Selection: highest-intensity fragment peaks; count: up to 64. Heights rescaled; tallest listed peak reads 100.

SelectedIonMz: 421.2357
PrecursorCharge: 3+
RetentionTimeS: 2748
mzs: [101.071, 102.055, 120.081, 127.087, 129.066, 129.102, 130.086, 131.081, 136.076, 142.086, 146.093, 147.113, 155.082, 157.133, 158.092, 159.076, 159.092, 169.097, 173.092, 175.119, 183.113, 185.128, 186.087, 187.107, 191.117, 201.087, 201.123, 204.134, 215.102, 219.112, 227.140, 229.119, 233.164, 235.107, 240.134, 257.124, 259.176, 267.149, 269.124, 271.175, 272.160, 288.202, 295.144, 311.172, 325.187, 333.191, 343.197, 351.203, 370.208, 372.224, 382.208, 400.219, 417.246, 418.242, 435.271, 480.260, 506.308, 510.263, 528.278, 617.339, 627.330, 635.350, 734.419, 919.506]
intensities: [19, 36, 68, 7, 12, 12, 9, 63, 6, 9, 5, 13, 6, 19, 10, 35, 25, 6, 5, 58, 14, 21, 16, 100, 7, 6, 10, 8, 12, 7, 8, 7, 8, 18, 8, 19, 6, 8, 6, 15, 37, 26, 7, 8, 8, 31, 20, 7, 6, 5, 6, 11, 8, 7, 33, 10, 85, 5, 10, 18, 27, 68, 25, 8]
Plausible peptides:
- SALAGQVEAFLR	99%
Modified residues: none
Formula: C56H92N16O17
Error: +2.1 ppm
Explained intensity: 68%
Cleavages seen: 10 of 11
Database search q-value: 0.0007
From protein: Uncharacterized protein (PCOR1329_LOCUS81644, A0ABN9Y4W5)
Annotation:
y4: 506.31
y5: 635.35
F immonium: 120.08
a2: 131.08
y1: 175.12
b3: 272.16
E immonium: 102.06
b2: 159.08
y3: 435.27
y2: 288.20
y6: 734.42
int. AL: 185.13
b4: 343.20
Q immonium: 101.07
int. AL-CO: 157.13
int. AGQ: 257.12
y5-H2O: 617.34
int. GQ: 186.09
y2-NH3: 271.18
int. AG: 129.07
b5: 400.22
int. VE-CO: 201.12
y1-NH3: 158.09
b6: 528.28
y8: 919.51
b4-H2O: 325.19
int. AF-CO: 191.12
y3-NH3: 418.24
int. VE: 229.12
int. AF: 219.11
int. LAGQ: 370.21
b5-H2O: 382.21
int. EA: 201.09
b6-H2O: 510.26
a5: 372.22
int. EA-CO: 173.09

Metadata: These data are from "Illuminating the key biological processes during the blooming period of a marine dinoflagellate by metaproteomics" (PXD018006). The biological material was derived from Prorocentrum donghaiense. Recorded for this sample: material: cells (field phytoplankton); setting: coastal sea, dinoflagellate bloom area; extract: tryptic peptides, high-pH reversed-phase fraction. Protease: trypsin. How were the spectra acquired? On Q Exactive HF, using HCD.